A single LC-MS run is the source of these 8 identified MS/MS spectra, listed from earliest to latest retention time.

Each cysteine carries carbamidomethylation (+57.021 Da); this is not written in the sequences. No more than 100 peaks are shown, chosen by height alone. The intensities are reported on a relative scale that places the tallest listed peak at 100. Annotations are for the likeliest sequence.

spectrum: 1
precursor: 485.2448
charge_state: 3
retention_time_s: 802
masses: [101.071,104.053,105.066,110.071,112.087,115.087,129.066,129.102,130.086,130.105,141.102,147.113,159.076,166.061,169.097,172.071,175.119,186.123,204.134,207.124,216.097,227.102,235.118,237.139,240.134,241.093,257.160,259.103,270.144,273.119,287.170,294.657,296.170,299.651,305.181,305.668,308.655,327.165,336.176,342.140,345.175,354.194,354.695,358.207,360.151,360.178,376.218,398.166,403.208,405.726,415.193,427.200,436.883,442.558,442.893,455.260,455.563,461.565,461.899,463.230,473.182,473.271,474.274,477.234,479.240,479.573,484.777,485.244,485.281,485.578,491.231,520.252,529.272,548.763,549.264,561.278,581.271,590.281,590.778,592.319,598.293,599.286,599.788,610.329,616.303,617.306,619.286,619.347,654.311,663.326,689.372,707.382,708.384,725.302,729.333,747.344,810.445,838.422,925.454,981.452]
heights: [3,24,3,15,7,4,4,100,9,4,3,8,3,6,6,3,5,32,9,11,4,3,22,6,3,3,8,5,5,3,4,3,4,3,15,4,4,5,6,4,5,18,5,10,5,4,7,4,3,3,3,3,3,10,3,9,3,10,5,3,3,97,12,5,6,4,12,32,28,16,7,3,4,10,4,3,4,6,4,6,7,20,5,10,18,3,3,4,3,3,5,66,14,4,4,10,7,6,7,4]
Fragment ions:
147.113	y1
204.134	y2
305.181	y3
376.218	y4
473.271	y5
237.139	y5++
610.329	y6
305.668	y6++
707.382	y7
354.194	y7++
838.422	y8
925.454	y9
463.230	y9++
520.252	y10++
548.763	y11++
599.286	y12++
442.558	y13+++
461.565	y14+++
129.066	b2
257.160	b3
358.207	b4
529.272	b6
616.303	b7
308.655	b7++
747.344	b8
981.452	b10
491.231	b10++
654.311	b14++
129.102	y1-H2O
130.086	y1-NH3
186.123	y2-H2O
287.170	y3-H2O
455.260	y5-H2O
592.319	y6-H2O
689.372	y7-H2O
590.281	y12-H2O++
240.134	b3-NH3
598.293	b7-H2O
299.651	b7-H2O++
729.333	b8-H2O
101.071	a2
479.240	precursor-H2O+++
485.244	precursor+++
141.102	internal PA-CO
159.076	internal TG
169.097	internal PA
172.071	internal GN
207.124	internal PH-CO
235.118	internal PH
241.093	internal GNS-H2O
259.103	internal GNS
270.144	internal PAT
273.119	internal TGN
327.165	internal PATG
360.151	internal TGNS
403.208	internal PHPA
561.278	internal PHPATG
104.053	imm M
110.071	imm H
130.105	y1-H2O isotope
354.695	y7++ isotope
442.893	y13+++ isotope
461.899	y14+++ isotope
474.274	y5 isotope
479.573	precursor-H2O+++ isotope
485.578	precursor+++ isotope
549.264	y11++ isotope
590.778	y12-H2O++ isotope
599.788	y12++ isotope
617.306	b7 isotope
708.384	y7 isotope
Ranking:
1) AGKTGNSMPHPATGK - 99%
Calculated monoisotopic mass: 1452.7143 Da; From protein: Treacle protein (TCOF1, Q13428); Protein positions: 132-146; Organism: Homo sapiens; Observed mass: 1452.713 Da

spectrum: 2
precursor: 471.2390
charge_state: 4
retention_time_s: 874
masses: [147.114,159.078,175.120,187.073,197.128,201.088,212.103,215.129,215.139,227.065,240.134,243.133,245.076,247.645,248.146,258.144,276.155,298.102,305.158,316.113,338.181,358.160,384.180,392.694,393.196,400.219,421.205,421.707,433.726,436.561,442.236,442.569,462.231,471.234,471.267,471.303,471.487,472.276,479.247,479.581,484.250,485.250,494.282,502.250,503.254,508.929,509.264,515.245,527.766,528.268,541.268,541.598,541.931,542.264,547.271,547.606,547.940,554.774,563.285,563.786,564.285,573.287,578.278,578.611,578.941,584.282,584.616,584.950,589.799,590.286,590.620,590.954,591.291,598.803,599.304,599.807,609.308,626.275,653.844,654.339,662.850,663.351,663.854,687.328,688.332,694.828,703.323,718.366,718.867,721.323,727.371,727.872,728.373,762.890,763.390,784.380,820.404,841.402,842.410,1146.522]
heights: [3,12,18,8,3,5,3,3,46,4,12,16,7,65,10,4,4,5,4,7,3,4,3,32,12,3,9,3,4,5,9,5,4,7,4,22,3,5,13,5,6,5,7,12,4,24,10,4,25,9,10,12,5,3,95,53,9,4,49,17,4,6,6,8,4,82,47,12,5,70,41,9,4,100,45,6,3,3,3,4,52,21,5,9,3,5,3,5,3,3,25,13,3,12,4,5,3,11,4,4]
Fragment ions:
175.120	y1
494.282	y3
247.645	y3++
609.308	y4
305.158	y4++
433.726	y6++
484.250	y7++
527.766	y8++
563.285	y9++
598.803	y10++
662.850	y11++
442.236	y11+++
727.371	y12++
762.890	y13++
508.929	y13+++
820.404	y14++
547.271	y14+++
590.286	y15+++
243.133	b2
358.160	b3
694.828	b13++
721.323	y5-NH3
554.774	y9-NH3++
589.799	y10-H2O++
653.844	y11-H2O++
654.339	y11-NH3++
718.366	y12-H2O++
215.139	a2
471.234	precursor++++
159.078	internal AS
187.073	internal DA
201.088	internal AE
227.065	internal ED-H2O
240.134	internal EK-H2O
245.076	internal ED
258.144	internal EK
298.102	internal EDA-H2O
316.113	internal EDA
400.219	internal AEKA
248.146	y3++ isotope
442.569	y11+++ isotope
471.487	precursor++++ isotope
509.264	y13+++ isotope
528.268	y8++ isotope
547.606	y14+++ isotope
547.940	y14+++ 2nd isotope
563.786	y9++ isotope
564.285	y9++ 2nd isotope
590.620	y15+++ isotope
590.954	y15+++ 2nd isotope
591.291	y15+++ 3rd isotope
599.304	y10++ isotope
599.807	y10++ 2nd isotope
663.351	y11++ isotope
663.854	y11++ 2nd isotope
718.867	y12-H2O++ isotope
727.872	y12++ isotope
728.373	y12++ 2nd isotope
763.390	y13++ isotope
Ranking:
1) LEDAEKAASTKEDYRR - 99%
Calculated monoisotopic mass: 1880.9228 Da; From protein: CWF19-like protein 2 (CWF19L2, Q2TBE0); Protein positions: 269-284; Organism: Homo sapiens; Observed mass: 1880.927 Da

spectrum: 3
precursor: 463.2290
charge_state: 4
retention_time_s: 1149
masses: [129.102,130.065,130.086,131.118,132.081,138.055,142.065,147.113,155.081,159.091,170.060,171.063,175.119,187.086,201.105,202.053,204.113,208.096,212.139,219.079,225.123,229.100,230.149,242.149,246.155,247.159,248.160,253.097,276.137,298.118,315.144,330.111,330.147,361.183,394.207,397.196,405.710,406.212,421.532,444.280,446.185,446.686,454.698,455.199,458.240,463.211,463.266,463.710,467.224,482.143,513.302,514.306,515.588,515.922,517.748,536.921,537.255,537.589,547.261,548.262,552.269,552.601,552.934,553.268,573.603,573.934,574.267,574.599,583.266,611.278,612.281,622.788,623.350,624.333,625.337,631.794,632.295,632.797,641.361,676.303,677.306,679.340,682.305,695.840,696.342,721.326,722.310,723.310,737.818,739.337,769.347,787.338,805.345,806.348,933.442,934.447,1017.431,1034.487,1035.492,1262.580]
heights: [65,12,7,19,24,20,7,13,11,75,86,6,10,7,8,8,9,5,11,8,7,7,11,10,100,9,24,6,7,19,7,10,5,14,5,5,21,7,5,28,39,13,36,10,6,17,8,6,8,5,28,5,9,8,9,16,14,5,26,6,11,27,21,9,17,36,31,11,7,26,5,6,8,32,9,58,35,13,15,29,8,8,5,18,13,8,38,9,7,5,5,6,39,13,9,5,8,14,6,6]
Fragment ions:
175.119	y1
246.155	y2
361.183	y3
547.261	y4
676.303	y5
805.345	y6
933.442	y7
467.224	y7++
1034.487	y8
517.748	y8++
583.266	y9++
1262.580	y10
631.794	y10++
421.532	y10+++
695.840	y11++
536.921	y13+++
242.149	b2
787.338	y6-H2O
622.788	y10-H2O++
225.123	b2-NH3
330.147	internal PMT
458.240	internal KPMT
159.091	imm W
247.159	y2 isotope
537.255	y13+++ isotope
537.589	y13+++ 2nd isotope
548.262	y4 isotope
632.295	y10++ isotope
632.797	y10++ 2nd isotope
677.306	y5 isotope
696.342	y11++ isotope
806.348	y6 isotope
934.447	y7 isotope
1035.492	y8 isotope
Ranking:
1) IQAM(ox)KPMTKEEWDAR - 99%
Calculated monoisotopic mass: 1848.8862 Da; From protein: ADP-ribosylation factor-like protein 6-interacting protein 4 (ARL6IP4, Q66PJ3); Protein positions: 166-180; Organism: Homo sapiens; Observed mass: 1848.887 Da

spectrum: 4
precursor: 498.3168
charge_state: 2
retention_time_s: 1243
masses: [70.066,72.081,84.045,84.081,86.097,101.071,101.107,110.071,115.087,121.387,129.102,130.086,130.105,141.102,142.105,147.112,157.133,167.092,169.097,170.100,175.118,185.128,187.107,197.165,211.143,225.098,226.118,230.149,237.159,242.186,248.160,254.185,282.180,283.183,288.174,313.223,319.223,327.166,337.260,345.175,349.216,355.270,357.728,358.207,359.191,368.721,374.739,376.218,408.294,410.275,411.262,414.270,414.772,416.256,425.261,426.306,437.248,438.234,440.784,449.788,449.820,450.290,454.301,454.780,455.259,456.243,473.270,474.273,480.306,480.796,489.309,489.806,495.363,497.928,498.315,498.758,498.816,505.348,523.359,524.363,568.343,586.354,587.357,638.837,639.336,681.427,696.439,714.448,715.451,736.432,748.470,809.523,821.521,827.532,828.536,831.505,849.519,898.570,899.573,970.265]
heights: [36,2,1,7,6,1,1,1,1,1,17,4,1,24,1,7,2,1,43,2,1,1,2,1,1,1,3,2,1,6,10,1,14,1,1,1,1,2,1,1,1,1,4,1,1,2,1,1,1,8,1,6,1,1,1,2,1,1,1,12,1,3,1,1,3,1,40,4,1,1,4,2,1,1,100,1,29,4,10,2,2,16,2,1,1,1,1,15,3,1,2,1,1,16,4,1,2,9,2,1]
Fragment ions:
147.112	y1
248.160	y2
376.218	y3
473.270	y4
586.354	y5
714.448	y6
357.728	y6++
827.532	y7
414.270	y7++
898.570	y8
449.788	y8++
169.097	b2
282.180	b3
410.275	b4
523.359	b5
748.470	b7
374.739	b7++
849.519	b8
425.261	b8++
129.102	y1-H2O
130.086	y1-NH3
230.149	y2-H2O
358.207	y3-H2O
359.191	y3-NH3
455.259	y4-H2O
456.243	y4-NH3
568.343	y5-H2O
696.439	y6-H2O
349.216	y6-NH3++
809.523	y7-H2O
440.784	y8-H2O++
505.348	b5-H2O
831.505	b8-H2O
416.256	b8-H2O++
141.102	a2
254.185	a3
495.363	a5
821.521	a8
489.309	precursor-H2O++
498.315	precursor++
157.133	internal AL-CO
185.128	internal AL
211.143	internal IP
226.118	internal PQ
242.186	internal LK
313.223	internal ALK
327.166	internal PQT
355.270	internal LKI
426.306	internal ALKI
70.066	imm P
84.045	imm Q-NH3
84.081	imm K-NH3
86.097	imm L/I
101.071	imm Q
101.107	imm K
130.105	y1-H2O isotope
142.105	a2 isotope
170.100	b2 isotope
283.183	b3 isotope
414.772	y7++ isotope
450.290	y8++ isotope
474.273	y4 isotope
489.806	precursor-H2O++ isotope
498.816	precursor++ isotope
524.363	b5 isotope
587.357	y5 isotope
715.451	y6 isotope
828.536	y7 isotope
899.573	y8 isotope
Ranking:
1) PALKIPQTK - 99%
Calculated monoisotopic mass: 994.6175 Da; From protein: Treacle protein (TCOF1, Q13428); Protein positions: 634-642; Organism: Homo sapiens; Observed mass: 994.619 Da

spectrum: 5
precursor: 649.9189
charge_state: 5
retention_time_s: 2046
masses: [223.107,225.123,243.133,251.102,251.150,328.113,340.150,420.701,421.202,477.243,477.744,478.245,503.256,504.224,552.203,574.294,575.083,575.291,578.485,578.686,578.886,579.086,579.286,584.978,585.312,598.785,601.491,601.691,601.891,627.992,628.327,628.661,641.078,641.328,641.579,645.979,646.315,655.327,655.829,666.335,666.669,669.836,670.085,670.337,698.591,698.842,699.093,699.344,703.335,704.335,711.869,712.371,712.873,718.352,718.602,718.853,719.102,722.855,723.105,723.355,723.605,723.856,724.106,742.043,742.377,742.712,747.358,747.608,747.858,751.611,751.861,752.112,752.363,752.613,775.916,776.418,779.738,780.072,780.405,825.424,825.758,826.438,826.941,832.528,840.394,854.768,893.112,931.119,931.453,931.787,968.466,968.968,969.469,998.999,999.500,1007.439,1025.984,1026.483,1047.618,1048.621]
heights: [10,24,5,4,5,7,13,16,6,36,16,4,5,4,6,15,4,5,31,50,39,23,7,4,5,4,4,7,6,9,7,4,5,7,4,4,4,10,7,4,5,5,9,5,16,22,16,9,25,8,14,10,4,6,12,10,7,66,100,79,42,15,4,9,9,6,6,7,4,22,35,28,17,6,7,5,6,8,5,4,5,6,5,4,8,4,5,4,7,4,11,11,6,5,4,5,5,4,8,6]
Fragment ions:
503.256	y4
574.294	y5
703.335	y6
840.394	y7
420.701	y7++
477.243	y8++
598.785	y10++
655.327	y11++
711.869	y12++
775.916	y13++
826.438	y14++
584.978	y15+++
627.992	y16+++
998.999	y17++
666.335	y17+++
742.043	y19+++
779.738	y20+++
825.424	y21+++
931.119	y24+++
578.485	y25^5
601.491	y26^5
243.133	b2
225.123	b2-H2O
340.150	b3-H2O
328.113	internal DPD
552.203	internal PDDSH
421.202	y7++ isotope
477.744	y8++ isotope
478.245	y8++ 2nd isotope
578.686	y25^5 isotope
578.886	y25^5 2nd isotope
579.086	y25^5 3rd isotope
585.312	y15+++ isotope
601.691	y26^5 isotope
601.891	y26^5 2nd isotope
628.327	y16+++ isotope
628.661	y16+++ 2nd isotope
655.829	y11++ isotope
666.669	y17+++ isotope
704.335	y6 isotope
712.371	y12++ isotope
712.873	y12++ 2nd isotope
742.377	y19+++ isotope
742.712	y19+++ 2nd isotope
776.418	y13++ isotope
780.072	y20+++ isotope
780.405	y20+++ 2nd isotope
825.758	y21+++ isotope
826.941	y14++ isotope
931.453	y24+++ isotope
931.787	y24+++ 2nd isotope
999.500	y17++ isotope
Ranking:
1) ELDPDDSHLNLDETTKLLQDLHEAQAER - 99%
Calculated monoisotopic mass: 3244.5484 Da; From protein: Bromodomain-containing protein 9 (BRD9, Q9H8M2); Protein positions: 514-541; Organism: Homo sapiens; Observed mass: 3244.558 Da

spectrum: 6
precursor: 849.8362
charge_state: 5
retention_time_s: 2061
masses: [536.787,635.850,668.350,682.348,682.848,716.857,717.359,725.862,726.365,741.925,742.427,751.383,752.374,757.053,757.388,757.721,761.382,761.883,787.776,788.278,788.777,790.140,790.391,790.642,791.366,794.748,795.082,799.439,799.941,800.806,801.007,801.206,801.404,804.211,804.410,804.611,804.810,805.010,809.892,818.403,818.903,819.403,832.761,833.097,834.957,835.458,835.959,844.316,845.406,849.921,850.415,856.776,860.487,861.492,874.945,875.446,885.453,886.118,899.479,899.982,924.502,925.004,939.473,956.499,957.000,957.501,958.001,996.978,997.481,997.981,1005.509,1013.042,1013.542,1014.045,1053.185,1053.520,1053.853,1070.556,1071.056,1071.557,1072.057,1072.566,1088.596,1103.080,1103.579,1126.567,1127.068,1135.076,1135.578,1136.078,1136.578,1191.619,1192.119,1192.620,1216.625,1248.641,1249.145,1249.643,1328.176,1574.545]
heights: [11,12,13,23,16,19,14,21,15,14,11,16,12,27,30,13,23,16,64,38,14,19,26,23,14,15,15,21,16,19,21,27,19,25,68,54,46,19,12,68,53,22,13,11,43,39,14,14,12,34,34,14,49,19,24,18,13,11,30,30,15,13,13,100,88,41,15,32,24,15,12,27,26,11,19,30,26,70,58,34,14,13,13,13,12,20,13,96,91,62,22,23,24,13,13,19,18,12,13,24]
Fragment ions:
791.366	y6
635.850	y10++
741.925	y12++
799.439	y13++
834.957	y14++
899.479	y15++
956.499	y16++
1013.042	y17++
1070.556	y18++
1135.076	y19++
757.053	y19+++
1191.619	y20++
794.748	y20+++
1248.641	y21++
832.761	y21+++
885.453	y23+++
1053.185	y28+++
804.211	y36^5
1088.596	b10
924.502	y16-CH4SO++
1103.080	y19-CH4SO++
1126.567	y19-NH3++
742.427	y12++ isotope
757.388	y19+++ isotope
757.721	y19+++ 2nd isotope
795.082	y20+++ isotope
799.941	y13++ isotope
804.410	y36^5 isotope
804.611	y36^5 2nd isotope
804.810	y36^5 3rd isotope
833.097	y21+++ isotope
835.458	y14++ isotope
835.959	y14++ 2nd isotope
899.982	y15++ isotope
925.004	y16-CH4SO++ isotope
957.000	y16++ isotope
957.501	y16++ 2nd isotope
958.001	y16++ 3rd isotope
1013.542	y17++ isotope
1014.045	y17++ 2nd isotope
1053.520	y28+++ isotope
1053.853	y28+++ 2nd isotope
1071.056	y18++ isotope
1071.557	y18++ 2nd isotope
1072.057	y18++ 3rd isotope
1103.579	y19-CH4SO++ isotope
1127.068	y19-NH3++ isotope
1135.578	y19++ isotope
1136.078	y19++ 2nd isotope
1136.578	y19++ 3rd isotope
1192.119	y20++ isotope
1192.620	y20++ 2nd isotope
1249.145	y21++ isotope
1249.643	y21++ 2nd isotope
Ranking:
1) EVPPPPKETLPDSGFSANIEDINEADLVRPLLPKDM(ox)ER - 90%
Calculated monoisotopic mass: 4244.1311 Da; From protein: Protein SON (SON, P18583); Protein positions: 1707-1744; Organism: Homo sapiens; Observed mass: 4244.145 Da

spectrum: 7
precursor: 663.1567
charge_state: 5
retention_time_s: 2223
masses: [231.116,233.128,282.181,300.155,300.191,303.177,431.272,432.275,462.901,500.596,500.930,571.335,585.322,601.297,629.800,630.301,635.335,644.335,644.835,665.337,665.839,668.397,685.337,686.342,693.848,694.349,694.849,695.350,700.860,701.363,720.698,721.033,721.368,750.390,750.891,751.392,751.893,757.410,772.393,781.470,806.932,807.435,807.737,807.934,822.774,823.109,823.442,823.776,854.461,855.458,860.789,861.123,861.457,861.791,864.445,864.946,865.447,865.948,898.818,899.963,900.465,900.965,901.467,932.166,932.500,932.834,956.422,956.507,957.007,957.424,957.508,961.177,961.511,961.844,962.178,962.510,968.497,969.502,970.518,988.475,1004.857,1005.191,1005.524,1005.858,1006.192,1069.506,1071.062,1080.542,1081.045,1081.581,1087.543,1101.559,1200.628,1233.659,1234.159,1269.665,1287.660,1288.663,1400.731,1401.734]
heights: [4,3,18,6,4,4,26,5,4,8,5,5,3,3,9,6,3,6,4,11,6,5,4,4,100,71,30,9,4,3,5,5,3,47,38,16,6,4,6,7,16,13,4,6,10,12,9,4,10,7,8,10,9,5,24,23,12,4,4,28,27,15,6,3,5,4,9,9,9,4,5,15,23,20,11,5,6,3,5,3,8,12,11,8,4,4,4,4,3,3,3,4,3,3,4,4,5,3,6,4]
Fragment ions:
431.272	y3
772.393	y6
585.322	y9++
665.337	y10++
693.848	y11++
462.901	y11+++
750.390	y12++
500.596	y12+++
806.932	y13++
864.445	y14++
899.963	y15++
956.507	y16++
1233.659	y21++
822.774	y21+++
860.789	y22+++
932.166	y24+++
1004.857	y26+++
300.191	b3
1287.660	b12
644.335	b12++
1400.731	b13
757.410	b14++
685.337	y11-NH3++
282.181	b3-H2O
601.297	b6-H2O
231.116	internal VM
300.155	internal LAD
668.397	internal PTKDLL
432.275	y3 isotope
500.930	y12+++ isotope
644.835	b12++ isotope
665.839	y10++ isotope
694.349	y11++ isotope
694.849	y11++ 2nd isotope
695.350	y11++ 3rd isotope
750.891	y12++ isotope
751.392	y12++ 2nd isotope
751.893	y12++ 3rd isotope
807.435	y13++ isotope
807.934	y13++ 2nd isotope
823.109	y21+++ isotope
823.442	y21+++ 2nd isotope
823.776	y21+++ 3rd isotope
861.123	y22+++ isotope
861.457	y22+++ 2nd isotope
861.791	y22+++ 3rd isotope
864.946	y14++ isotope
865.447	y14++ 2nd isotope
865.948	y14++ 3rd isotope
900.465	y15++ isotope
900.965	y15++ 2nd isotope
901.467	y15++ 3rd isotope
932.500	y24+++ isotope
932.834	y24+++ 2nd isotope
957.007	y16++ isotope
957.508	y16++ 2nd isotope
1005.191	y26+++ isotope
1005.524	y26+++ 2nd isotope
1005.858	y26+++ 3rd isotope
1234.159	y21++ isotope
1288.663	b12 isotope
1401.734	b13 isotope
Ranking:
1) VTVMSTINPTKDLLADLIGCQRLPEDQRK - 99%
Calculated monoisotopic mass: 3310.7377 Da; From protein: Serine/threonine-protein kinase PRP4 homolog (PRP4K, Q13523); Protein positions: 943-971; Organism: Homo sapiens; Observed mass: 3310.747 Da

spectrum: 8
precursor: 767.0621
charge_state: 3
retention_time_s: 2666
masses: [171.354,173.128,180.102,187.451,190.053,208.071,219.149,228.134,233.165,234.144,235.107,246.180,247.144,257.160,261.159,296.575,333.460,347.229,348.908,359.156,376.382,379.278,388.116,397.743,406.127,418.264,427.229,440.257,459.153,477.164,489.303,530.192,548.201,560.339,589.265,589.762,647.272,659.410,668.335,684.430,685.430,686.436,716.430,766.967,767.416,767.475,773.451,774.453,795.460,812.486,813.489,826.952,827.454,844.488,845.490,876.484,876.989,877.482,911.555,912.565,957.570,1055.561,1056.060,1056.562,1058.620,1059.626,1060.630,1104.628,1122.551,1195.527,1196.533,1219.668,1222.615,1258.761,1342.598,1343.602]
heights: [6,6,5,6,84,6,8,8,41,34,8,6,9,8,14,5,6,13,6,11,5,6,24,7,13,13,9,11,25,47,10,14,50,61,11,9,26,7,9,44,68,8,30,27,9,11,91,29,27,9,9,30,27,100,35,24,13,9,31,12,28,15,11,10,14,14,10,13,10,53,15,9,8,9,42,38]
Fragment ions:
234.144	y2
347.229	y3
418.264	y4
489.303	y5
560.339	y6
659.410	y7
716.430	y8
773.451	y9
844.488	y10
957.570	y11
1219.668	y13
826.952	y17++
876.484	y18++
1055.561	y22++
190.053	b1
406.127	b3
477.164	b4
548.201	b5
647.272	b6
1195.527	b11
1342.598	b12
388.116	b3-H2O
459.153	b4-H2O
530.192	b5-H2O
589.265	b11-H2O++
228.134	internal GVA
233.165	internal FL-CO
235.107	internal SF
261.159	internal FL
359.156	internal TDAA
589.762	b11-H2O++ isotope
774.453	y9 isotope
827.454	y17++ isotope
845.490	y10 isotope
876.989	y18++ isotope
1056.060	y22++ isotope
1056.562	y22++ 2nd isotope
1196.533	b11 isotope
1343.602	b12 isotope
Ranking:
1) (ac)-M(ox)TDAAVSFAKDFLAGGVAAAISK - 99%
Calculated monoisotopic mass: 2298.1566 Da; From protein: ADP/ATP translocase 2 (SLC25A5, P05141); Protein positions: 1-23; Organism: Homo sapiens; Observed mass: 2298.164 Da

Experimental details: The sample was taken from Homo sapiens. The sample: strain: HEK293T; material: cells. Cleaved with trypsin. Precursors were fragmented using HCD.